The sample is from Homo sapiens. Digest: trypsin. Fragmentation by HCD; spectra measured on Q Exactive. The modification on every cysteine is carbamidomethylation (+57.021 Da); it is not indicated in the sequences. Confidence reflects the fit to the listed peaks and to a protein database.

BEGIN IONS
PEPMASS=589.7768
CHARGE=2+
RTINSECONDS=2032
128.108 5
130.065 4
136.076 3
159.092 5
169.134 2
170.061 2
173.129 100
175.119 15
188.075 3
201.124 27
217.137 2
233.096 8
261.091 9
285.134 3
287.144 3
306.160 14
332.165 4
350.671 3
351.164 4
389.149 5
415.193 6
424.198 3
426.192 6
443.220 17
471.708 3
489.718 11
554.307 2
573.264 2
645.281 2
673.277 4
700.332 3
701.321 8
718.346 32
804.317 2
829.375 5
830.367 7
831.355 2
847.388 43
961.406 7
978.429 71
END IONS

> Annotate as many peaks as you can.
175.119 y1 +R, 306.160 y2 +M, 443.220 y3 +H, 718.346 y5 +QF, 847.388 y6 +E, 424.198 y6++, 978.429 y7 +M, 489.718 y7++, 201.124 b2 +SI, 332.165 b3 +M, 426.192 y3-NH3, 573.264 y4-NH3, 701.321 y5-NH3, 351.164 y5-NH3++, 829.375 y6-H2O, 830.367 y6-NH3, 415.193 y6-H2O++, 961.406 y7-NH3, 173.129 a2, 233.096 internal-ME-CO, 261.091 internal-ME, 285.134 internal-FH, 389.149 internal-MEQ

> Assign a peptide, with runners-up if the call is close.
- SIMEQFHMR | high, 99%

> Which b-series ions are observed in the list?
b2 and b3.

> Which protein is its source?
Gamma-crystallin S (CRYGS, P22914), residues 117 to 125.

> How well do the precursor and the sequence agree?
Calculated m/z 589.7759 implies an error of +1.5 ppm.

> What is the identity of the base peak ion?
m/z 173.129: a2, the first 2 residues (SI), charge 1+, minus CO.